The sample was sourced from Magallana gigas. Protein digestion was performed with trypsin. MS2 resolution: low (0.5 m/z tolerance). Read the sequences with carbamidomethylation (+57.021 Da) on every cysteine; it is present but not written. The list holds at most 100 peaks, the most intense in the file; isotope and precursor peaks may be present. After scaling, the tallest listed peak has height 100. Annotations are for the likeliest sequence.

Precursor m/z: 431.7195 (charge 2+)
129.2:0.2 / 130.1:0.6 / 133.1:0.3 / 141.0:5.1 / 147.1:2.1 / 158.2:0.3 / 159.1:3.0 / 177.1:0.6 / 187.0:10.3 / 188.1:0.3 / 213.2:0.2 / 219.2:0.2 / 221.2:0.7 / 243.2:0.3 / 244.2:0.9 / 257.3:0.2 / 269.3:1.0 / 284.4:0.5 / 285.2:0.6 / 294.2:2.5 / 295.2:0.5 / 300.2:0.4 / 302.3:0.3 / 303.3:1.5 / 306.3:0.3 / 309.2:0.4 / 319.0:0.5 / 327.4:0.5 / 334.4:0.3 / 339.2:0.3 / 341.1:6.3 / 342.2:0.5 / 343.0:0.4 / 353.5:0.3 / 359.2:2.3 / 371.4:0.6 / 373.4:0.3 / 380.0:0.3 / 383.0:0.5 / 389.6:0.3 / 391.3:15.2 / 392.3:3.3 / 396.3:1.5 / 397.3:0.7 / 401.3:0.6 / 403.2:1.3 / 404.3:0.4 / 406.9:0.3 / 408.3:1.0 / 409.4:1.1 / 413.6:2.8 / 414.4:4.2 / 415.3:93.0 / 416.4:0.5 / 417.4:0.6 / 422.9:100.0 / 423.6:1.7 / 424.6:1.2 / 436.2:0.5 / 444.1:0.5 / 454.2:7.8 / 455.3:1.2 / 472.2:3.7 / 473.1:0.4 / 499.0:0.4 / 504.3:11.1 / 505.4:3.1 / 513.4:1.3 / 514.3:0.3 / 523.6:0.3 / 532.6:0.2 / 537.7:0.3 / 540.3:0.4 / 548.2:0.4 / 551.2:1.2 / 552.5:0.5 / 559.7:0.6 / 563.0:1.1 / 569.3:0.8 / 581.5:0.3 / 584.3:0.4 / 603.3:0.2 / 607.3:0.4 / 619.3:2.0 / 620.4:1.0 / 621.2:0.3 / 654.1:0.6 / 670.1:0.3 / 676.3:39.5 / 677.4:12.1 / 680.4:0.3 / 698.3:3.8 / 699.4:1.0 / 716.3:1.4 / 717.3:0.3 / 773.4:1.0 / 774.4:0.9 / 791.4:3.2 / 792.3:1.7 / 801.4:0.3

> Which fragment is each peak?
y1 147.1 | y2 294.2 | y3 391.3 | y4 504.3 | y6 676.3 | y7 791.4 | b2 187.0 | b4 359.2 | b5 472.2 | b4-H2O 341.1 | b5-H2O 454.2 | b7-H2O 698.3 | a2 159.1 | parent-H2O++ 422.9 | y3 iso1 392.3 | b5-H2O iso1 455.3 | b5 iso1 473.1 | y4 iso1 505.4 | y6 iso1 677.4 | b7-H2O iso1 699.4 | y7 iso1 792.3

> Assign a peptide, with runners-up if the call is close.
* ADGDLPFK | 99%

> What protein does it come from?
Tyrosine-protein kinase (A0A8W8LFJ1), residues 90 to 97; the same sequence is also encoded elsewhere (other genes: 3).